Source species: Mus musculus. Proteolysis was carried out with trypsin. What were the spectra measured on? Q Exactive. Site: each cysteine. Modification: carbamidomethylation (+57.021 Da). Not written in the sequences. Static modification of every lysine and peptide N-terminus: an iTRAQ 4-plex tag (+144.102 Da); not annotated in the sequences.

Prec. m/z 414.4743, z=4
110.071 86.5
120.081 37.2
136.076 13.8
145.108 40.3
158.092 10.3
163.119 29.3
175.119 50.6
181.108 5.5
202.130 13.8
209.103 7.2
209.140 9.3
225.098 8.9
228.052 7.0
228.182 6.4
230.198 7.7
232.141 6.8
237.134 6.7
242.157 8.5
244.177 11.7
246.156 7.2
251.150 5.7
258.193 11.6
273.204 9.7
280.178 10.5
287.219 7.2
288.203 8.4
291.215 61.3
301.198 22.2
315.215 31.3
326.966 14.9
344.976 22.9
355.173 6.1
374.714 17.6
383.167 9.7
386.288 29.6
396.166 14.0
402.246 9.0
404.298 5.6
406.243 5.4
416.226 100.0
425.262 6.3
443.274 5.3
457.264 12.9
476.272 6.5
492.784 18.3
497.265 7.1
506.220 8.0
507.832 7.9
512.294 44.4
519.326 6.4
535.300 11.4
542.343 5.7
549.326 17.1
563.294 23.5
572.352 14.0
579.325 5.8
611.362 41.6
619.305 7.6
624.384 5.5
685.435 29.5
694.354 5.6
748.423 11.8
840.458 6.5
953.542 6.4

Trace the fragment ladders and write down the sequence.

The precursor at m/z 414.4743 with charge 4+ has a neutral mass of 1653.868 Da.

Take water plus a proton (19.018) as the start and read the y series from the C-terminus:
y1 175.119: +156.101 = R
y2 288.203: +113.084 = L/I
y3 425.262: +137.059 = H
y4 512.294: +87.032 = S
y5 611.362: +99.068 = V
y6 748.423: +137.061 = H
What is left from the last y ion to MH+: 906.45 = a gap that this step does not resolve

From a start of one proton (1.007), the b ions read from the N-terminal end:
b1 202.130: +201.123 = G with the terminal +144.10
b2 301.198: +99.068 = V
b3 416.226: +115.028 = D
b4 563.294: +147.068 = F

Joining the ladders at b 563.294 and y 748.423: 344.17 = a gap that this step does not resolve

That gives GVDF<gap 344.17>HVSHLR; these steps do not settle the rest. L stands for leucine or isoleucine, which have the same mass.

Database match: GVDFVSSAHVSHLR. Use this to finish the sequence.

344.17: VSSA, 344.170 by calculation
The whole peptide comes to 1653.871 Da, against 1653.868 measured.

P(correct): 99%
Annotated peaks: 416.226 = b3, 110.071 = imm. H, 175.119 = y1, 512.294 = y4, 611.362 = y5, 145.108 = intact tag, 120.081 = imm. F, 563.294 = b4, 301.198 = b2, 374.714 = y6²⁺, 202.130 = b1, 748.423 = y6, 535.300 = a4, 158.092 = y1-NH3, 273.204 = a2, 383.167 = int SSAH, 209.140 = int HV-CO, 225.098 = int SH, 288.203 = y2, 209.103 = int AH, 497.265 = y9²⁺, 237.134 = int HV, 425.262 = y3, 251.150 = int HL, 181.108 = int AH-CO